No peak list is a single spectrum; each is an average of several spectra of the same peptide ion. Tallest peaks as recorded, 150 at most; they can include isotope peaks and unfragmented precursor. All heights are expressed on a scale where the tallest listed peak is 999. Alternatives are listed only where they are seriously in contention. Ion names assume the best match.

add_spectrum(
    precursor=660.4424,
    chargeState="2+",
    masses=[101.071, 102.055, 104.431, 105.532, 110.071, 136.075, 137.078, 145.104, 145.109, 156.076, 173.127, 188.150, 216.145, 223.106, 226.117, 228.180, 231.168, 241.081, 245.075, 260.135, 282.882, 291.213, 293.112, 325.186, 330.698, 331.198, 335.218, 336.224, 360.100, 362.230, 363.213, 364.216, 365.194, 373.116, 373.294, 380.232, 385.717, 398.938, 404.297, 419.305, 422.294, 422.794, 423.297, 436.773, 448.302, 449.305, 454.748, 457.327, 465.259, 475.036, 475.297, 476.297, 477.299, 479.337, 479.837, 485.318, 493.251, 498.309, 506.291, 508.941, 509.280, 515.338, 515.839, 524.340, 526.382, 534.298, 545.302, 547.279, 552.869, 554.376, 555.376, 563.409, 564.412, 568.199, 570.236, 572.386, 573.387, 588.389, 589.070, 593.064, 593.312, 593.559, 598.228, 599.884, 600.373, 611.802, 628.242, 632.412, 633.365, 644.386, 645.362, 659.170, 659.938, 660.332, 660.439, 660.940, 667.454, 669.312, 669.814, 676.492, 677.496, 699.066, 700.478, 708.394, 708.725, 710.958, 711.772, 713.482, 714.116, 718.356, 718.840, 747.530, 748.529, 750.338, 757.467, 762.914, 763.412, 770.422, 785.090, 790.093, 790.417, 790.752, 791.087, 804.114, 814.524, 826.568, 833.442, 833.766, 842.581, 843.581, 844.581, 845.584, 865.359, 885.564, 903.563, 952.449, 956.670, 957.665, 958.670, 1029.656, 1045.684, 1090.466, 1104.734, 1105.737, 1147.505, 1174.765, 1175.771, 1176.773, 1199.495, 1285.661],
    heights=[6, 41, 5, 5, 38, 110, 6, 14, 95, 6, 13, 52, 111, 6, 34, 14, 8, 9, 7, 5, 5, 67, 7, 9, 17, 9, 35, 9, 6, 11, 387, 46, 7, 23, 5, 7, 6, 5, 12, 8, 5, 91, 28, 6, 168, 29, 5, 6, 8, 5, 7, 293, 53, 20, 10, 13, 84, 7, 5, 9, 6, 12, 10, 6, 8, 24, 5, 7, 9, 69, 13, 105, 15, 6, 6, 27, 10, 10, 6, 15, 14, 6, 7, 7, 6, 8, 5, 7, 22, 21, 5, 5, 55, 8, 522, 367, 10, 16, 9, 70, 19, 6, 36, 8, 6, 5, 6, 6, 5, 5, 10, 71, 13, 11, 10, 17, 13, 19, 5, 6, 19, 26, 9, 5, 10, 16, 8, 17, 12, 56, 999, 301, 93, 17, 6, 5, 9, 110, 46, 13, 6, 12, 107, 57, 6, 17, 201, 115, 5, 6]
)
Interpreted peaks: 291.213 y1 +K[iTRAQ4plex], 563.409 y2 +K[iTRAQ4plex], 676.492 y3 +L, 747.530 y4 +A, 844.581 y5 +P, 422.794 y5++, 957.665 y6 +L, 479.337 y6++, 1104.734 y7 +F, 552.869 y7++, 216.145 b1 +[iTRAQ4plex]-A, 363.213 b2 +F, 476.297 b3 +L, 644.386 b5 +PA, 757.467 b6 +L, 1029.656 b7 +K[iTRAQ4plex], 515.338 b7++, 188.150 a1, 335.218 a2, 448.302 a3, 660.439 p++, 457.327 internal-ALK[iTRAQ4plex], 554.376 internal-PALK[iTRAQ4plex], 145.109 cleaved tag, 336.224 a2 isotope, 364.216 b2 isotope, 423.297 y5++ isotope, 449.305 a3 isotope, 477.299 b3 isotope, 479.837 y6++ isotope, 515.839 b7++ isotope, 555.376 internal-PALK[iTRAQ4plex] isotope, 564.412 y2 isotope, 660.940 p++ isotope, 677.496 y3 isotope, 748.529 y4 isotope, 845.584 y5 isotope, 958.670 y6 isotope, 1105.737 y7 isotope
Candidate: [iTRAQ4plex]-AFLPALK[iTRAQ4plex]K[iTRAQ4plex]
Confidence: 99%
PTMs: an iTRAQ 4-plex tag on the N-terminus, an iTRAQ 4-plex tag on K7 and an iTRAQ 4-plex tag on K8 | Chemical formula: C56[13C]9H110N13[15N]3O12 | Monoisotopic mass: 1318.8702 Da

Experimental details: Source species: Plasmodium falciparum. MS/MS fragmentation: HCD.